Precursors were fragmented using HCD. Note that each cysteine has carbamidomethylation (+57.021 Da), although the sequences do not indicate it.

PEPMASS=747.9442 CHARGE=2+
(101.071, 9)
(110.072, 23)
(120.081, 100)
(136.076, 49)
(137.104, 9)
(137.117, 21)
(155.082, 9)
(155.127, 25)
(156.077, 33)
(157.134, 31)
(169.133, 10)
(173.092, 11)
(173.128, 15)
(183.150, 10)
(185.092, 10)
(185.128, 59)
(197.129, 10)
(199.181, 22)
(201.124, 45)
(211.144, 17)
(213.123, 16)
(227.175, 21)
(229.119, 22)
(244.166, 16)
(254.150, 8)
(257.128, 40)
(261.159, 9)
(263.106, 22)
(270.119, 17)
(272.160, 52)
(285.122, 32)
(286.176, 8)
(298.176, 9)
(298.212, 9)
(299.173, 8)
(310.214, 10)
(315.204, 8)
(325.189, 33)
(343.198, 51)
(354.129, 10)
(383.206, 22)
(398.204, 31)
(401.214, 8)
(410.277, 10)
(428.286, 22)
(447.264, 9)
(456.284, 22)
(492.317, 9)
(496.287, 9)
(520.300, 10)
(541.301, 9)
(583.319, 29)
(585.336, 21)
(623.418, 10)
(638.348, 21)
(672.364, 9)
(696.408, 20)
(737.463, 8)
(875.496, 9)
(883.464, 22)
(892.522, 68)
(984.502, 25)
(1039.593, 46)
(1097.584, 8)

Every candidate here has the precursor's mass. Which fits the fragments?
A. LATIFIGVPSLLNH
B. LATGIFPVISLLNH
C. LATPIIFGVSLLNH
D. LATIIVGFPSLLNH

The peptide is LATGIFPVISLLNH (B).

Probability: 90%
Peak identities:
m/z 110.072: imm. H
m/z 120.081: imm. F
m/z 155.082: int AT-H2O
m/z 156.077: y1
m/z 157.134: a2
m/z 169.133: int PV-CO
m/z 173.092: int AT
m/z 173.128: int IS-CO
m/z 185.128: b2
m/z 197.129: int PV
m/z 199.181: int LL-CO
m/z 201.124: int IS
m/z 227.175: int LL
m/z 254.150: int TGI-H2O
m/z 261.159: int IF
m/z 270.119: y2
m/z 272.160: int TGI
m/z 286.176: b3
m/z 310.214: int PVI
m/z 315.204: a4
m/z 325.189: b4-H2O
m/z 343.198: b4
m/z 383.206: y3
m/z 428.286: a5
m/z 456.284: b5
m/z 496.287: y4
m/z 520.300: y9(2+)
m/z 583.319: y5
m/z 585.336: b6-H2O
m/z 696.408: y6
m/z 875.496: y8-NH3
m/z 892.522: y8
m/z 1039.593: y9